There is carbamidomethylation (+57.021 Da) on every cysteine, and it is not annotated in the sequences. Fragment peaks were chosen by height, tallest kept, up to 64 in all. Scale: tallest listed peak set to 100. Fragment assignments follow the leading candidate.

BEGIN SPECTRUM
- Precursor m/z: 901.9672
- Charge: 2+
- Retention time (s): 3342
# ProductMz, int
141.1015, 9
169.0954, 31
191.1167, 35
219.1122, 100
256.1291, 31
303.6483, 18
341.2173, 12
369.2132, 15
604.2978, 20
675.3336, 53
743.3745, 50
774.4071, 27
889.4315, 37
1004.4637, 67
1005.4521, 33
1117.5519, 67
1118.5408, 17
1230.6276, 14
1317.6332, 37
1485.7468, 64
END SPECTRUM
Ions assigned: y6 (604.30), y7 +A (675.33), y8 +V (774.41), y9 +D (889.43), y10 +D (1004.46), y11 +L (1117.55), y12 +L (1230.63), y15 +PAS (1485.75), y15(2+) (743.37), b2 +AF (219.11), a2 (191.12), internal PA-CO (141.10), internal PA (169.10), internal PAS (256.13), internal PASL (369.21)
Match: AFVPASLLDDVAAAASER [0.99]
Elemental formula: C79H127N21O27 | Monoisotopic mass: 1801.9210 Da | Precursor error: -0.7 ppm | Intensity explained: 84% | Backbone bonds with an ion: 9 of 17 | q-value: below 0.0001 | Organism: Amycolatopsis mediterranei | Precursor neutral mass: 1801.920 Da

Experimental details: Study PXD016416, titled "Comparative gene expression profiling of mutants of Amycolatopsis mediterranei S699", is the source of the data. Organism: Amycolatopsis mediterranei S699. Conditions of this sample: material: cells. Proteins were cut into peptides with trypsin. Data acquired on Q Exactive.